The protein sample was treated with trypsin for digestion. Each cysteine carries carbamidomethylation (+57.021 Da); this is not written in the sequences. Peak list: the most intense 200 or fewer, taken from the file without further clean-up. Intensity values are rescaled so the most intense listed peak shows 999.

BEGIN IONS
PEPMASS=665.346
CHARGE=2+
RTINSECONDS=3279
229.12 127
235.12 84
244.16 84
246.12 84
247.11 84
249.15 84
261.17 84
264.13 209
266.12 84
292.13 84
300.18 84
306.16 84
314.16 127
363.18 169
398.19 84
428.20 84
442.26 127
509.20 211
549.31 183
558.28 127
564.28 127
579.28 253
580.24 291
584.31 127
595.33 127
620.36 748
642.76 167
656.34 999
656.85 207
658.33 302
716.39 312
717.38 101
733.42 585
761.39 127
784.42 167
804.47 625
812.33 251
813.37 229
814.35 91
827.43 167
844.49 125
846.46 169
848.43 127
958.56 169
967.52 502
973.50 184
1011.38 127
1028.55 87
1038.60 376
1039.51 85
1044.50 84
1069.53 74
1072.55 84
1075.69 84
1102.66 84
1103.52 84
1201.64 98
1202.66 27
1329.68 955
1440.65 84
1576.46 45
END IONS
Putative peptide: QYAYALANFIR (0.99)
Formula: C63H92N16O16
Share of listed intensity explained: 57%
Bond coverage: 7 of 10
Interpreted peaks: a2 at 264.13, b2 at 292.13, b3 at 363.18, b4-NH3 at 509.20, y4 at 549.31, b5-H2O at 579.28, b5-NH3 at 580.24, y5 at 620.36, p-H2O 2+ at 656.34, p-H2O 2+ M+1 at 656.85, y6-NH3 at 716.39, y6 at 733.42, y7 at 804.47, y8 at 967.52, y9 at 1038.60, y10 at 1201.64, y10 M+1 at 1202.66, p at 1329.68